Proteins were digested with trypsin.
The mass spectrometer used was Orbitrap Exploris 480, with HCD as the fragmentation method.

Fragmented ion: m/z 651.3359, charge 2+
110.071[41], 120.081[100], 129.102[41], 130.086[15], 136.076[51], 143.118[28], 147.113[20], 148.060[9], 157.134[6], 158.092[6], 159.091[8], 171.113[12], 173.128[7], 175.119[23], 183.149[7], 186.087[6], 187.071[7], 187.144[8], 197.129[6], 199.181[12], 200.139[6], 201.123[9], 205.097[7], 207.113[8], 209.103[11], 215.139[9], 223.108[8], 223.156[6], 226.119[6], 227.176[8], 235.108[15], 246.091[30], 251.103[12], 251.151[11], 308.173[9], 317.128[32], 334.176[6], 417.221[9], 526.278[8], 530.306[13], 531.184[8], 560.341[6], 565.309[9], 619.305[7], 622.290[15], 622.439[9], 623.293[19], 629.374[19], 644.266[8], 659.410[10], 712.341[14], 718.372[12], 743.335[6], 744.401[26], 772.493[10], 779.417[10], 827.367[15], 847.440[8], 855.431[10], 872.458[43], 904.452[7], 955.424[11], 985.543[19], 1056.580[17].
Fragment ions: 158.092 is y1-NH3, 175.119 is y1, 246.091 is b2, 317.128 is b3, 417.221 is y3, 530.306 is y4, 629.374 is y5, 744.401 is y6, 855.431 is y7-NH3, 872.458 is y7, 985.543 is y8, 1056.580 is y9
Proposed peptides:
#1 MNALQDVLNQR, 99%
PTMs: none | Formula: C53H92N18O18S | Error: +1.1 ppm | Observed mass: 1300.657 Da | Order not shown by the fragments: M1-N2, N9-Q10